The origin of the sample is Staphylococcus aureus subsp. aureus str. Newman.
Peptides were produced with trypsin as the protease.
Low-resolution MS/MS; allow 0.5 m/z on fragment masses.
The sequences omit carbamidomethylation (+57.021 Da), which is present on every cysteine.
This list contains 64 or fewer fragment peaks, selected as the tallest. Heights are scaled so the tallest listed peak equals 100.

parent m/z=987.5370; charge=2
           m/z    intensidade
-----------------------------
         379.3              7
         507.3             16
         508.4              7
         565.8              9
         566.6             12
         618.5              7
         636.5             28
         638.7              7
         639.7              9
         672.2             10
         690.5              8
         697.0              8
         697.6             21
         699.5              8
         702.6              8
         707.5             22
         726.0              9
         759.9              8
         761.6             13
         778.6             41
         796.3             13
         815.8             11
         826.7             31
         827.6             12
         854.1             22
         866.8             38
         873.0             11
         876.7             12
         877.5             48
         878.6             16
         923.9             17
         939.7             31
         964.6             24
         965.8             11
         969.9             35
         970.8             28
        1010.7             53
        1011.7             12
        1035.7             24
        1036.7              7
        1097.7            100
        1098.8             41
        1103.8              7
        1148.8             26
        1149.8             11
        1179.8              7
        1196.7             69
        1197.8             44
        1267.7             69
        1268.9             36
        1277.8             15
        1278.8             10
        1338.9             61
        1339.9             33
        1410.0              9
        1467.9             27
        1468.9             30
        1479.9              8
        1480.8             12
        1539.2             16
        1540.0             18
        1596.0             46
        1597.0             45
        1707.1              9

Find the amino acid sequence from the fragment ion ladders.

Given a precursor m/z of 987.5370 and a charge of 2+, the neutral mass equals 1973.059 Da.

y ladder, read from the C-terminal end, beginning with water plus a proton (19.018):
y? 566.6: +547.6 = unidentified residues
y? 697.6: +131.0 = M
y? 826.7: +129.1 = E
y? 939.7: +113.0 = L/I
y? 1010.7: +71.0 = A
y? 1097.7: +87.0 = S
y? 1196.7: +99.0 = V
y? 1267.7: +71.0 = A
y? 1338.9: +71.2 = A
y? 1467.9: +129.0 = E
y? 1539.2: +71.3 = A
y? 1596.0: +56.8 = G
Spacing between the final y ion and MH+: 378.1 = unidentified residues

b fragments, read from the N-terminus, starting with one proton (1.007):
b? 379.3: +378.3 = unidentified residues
b? 507.3: +128.0 = a gap consistent with K/Q, or A + G
b? 636.5: +129.2 = E
b? 707.5: +71.0 = A
b? 778.6: +71.1 = A
b? 877.5: +98.9 = V
b? 964.6: +87.1 = S
b? 1035.7: +71.1 = A
b? 1148.8: +113.1 = L/I
b? 1277.8: +129.0 = E
b? 1479.9: +202.1 = a gap consistent with A + M, or D + S, or T + T
b? 1707.1: +227.2 = a gap consistent with A + R, or K/Q + V, or L/I + N
Whole peptide (MH+, less water) minus the last b ion: 249.0 = unidentified residues

From b 1479.9, y 566.6 and the neutral mass: 71.4 = A

From these steps alone: [378.3 Da]GAEAAVSALEMA[227.2 Da][249.0 Da]. L stands for leucine or isoleucine, which have the same mass.

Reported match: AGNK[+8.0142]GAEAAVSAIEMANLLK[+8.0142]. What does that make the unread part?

378.3 = AGNK[+8.0142] (calculated 378.211)
227.2 = NL (calculated 227.127)
249.0 = LK[+8.0142] (calculated 249.193)
Total: 1973.059 Da calculated, 1973.059 Da from the precursor.

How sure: very strong, 99%
Fragment ions:
566.6	y5
697.6	y6 +M
826.7	y7 +E
939.7	y8 +I
1010.7	y9 +A
1097.7	y10 +S
1196.7	y11 +V
1267.7	y12 +A
1338.9	y13 +A
1467.9	y14 +E
1539.2	y15 +A
1596.0	y16 +G
866.8	y17(2+) +K[+8.0142]
923.9	y18(2+) +N
379.3	b4
507.3	b6 +GA
636.5	b7 +E
707.5	b8 +A
778.6	b9 +A
877.5	b10 +V
964.6	b11 +S
1035.7	b12 +A
1148.8	b13 +I
1277.8	b14 +E
639.7	b14(2+)
1479.9	b16 +MA
1707.1	b18 +NL
854.1	b18(2+)
1179.8	y11-NH3
618.5	b7-H2O
690.5	b8-NH3
761.6	b9-NH3
508.4	b6 13C
827.6	y7 13C
878.6	b10 13C
1011.7	y9 13C
1036.7	b12 13C
1098.8	y10 13C
1149.8	b13 13C
1197.8	y11 13C
1268.9	y12 13C
1278.8	b14 13C
1339.9	y13 13C
1468.9	y14 13C
1540.0	y15 13C
1597.0	y16 13C